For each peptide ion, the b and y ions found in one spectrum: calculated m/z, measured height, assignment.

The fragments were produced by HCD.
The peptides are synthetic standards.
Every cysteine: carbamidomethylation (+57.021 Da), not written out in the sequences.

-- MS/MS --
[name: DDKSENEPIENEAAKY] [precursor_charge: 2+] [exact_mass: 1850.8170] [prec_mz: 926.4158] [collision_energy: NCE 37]
182.081 (4) <y1>; 231.061 (10) <b2>; 310.176 (100) <y2>;
359.156 (18) <b3>; 381.213 (29) <y3>; 446.188 (36) <b4>;
452.250 (19) <y4>; 458.188 (9) <b8 2+>; 469.235 (2) <y8 2+>;
575.231 (32) <b5>; 581.293 (9) <y5>; 689.274 (10) <b6>;
695.336 (18) <y6>; 700.794 (5) <b12 2+>; 818.316 (34) <b7>;
824.378 (14) <y7>; 915.369 (5) <b8>; 1028.453 (11) <b9>;
1034.515 (37) <y9>; 1157.496 (8) <b10>; 1163.558 (4) <y10>;
1271.539 (2) <b11>; 1277.601 (4) <y11>

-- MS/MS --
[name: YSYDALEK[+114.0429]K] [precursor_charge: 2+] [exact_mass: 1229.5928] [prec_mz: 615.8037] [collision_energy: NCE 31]
147.113 (8) <y1>; 251.103 (75) <b2>; 389.251 (70) <y2>;
409.224 (1) <y6 2+>; 414.166 (1) <b3>; 490.756 (14) <y7 2+>;
518.293 (49) <y3>; 529.193 (14) <b4>; 534.272 (4) <y8 2+>;
600.230 (4) <b5>; 631.377 (54) <y4>; 702.414 (83) <y5>;
817.441 (100) <y6>; 842.357 (1) <b7>; 980.505 (90) <y7>;
1067.537 (67) <y8>; 1084.495 (1) <b8>

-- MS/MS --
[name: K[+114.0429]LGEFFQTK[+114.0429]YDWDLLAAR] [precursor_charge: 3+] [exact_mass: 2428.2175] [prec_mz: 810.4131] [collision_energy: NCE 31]
175.119 (14) <y1>; 246.156 (14) <y2>; 317.193 (29) <y3>;
356.229 (25) <b2>; 413.251 (8) <b3>; 418.719 (2) <b6 2+>;
430.277 (24) <y4>; 533.272 (2) <b8 2+>; 542.293 (15) <b4>;
543.361 (42) <y5>; 654.341 (8) <b9 2+>; 658.388 (43) <y6>;
682.852 (11) <y10 2+>; 689.362 (24) <b5>; 733.375 (15) <y11 2+>;
735.872 (3) <b10 2+>; 793.386 (4) <b11 2+>; 797.405 (4) <y12 2+>;
836.430 (26) <b6>; 844.468 (64) <y7>; 870.939 (7) <y13 2+>;
943.939 (3) <b13 2+>; 944.473 (8) <y14 2+>; 959.495 (89) <y8>;
964.489 (19) <b7>; 1000.481 (3) <b14 2+>; 1008.994 (4) <y15 2+>;
1037.505 (23) <y16 2+>; 1065.536 (14) <b8>; 1094.047 (4) <y17 2+>;
1122.558 (100) <y9>; 1307.674 (3) <b9>; 1364.696 (11) <y10>;
1465.743 (13) <y11>; 1593.802 (3) <y12>

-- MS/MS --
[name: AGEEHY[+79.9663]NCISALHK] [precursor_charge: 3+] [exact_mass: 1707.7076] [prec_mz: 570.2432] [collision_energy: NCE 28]
129.066 (9) <b2>; 147.113 (10) <y1>; 258.108 (2) <b3>;
284.172 (18) <y2>; 397.256 (4) <y3>; 414.723 (2) <y7 2+>;
441.145 (7) <b7 2+>; 468.293 (8) <y4>; 521.160 (23) <b8 2+>;
555.325 (100) <y5>; 621.218 (3) <b10 2+>; 661.789 (4) <y10 2+>;
668.409 (15) <y6>; 767.240 (2) <b6>; 781.808 (4) <b13 2+>;
790.832 (4) <y12 2+>; 819.343 (16) <y13 2+>; 828.440 (3) <y7>;
881.283 (15) <b7>; 1041.313 (25) <b8>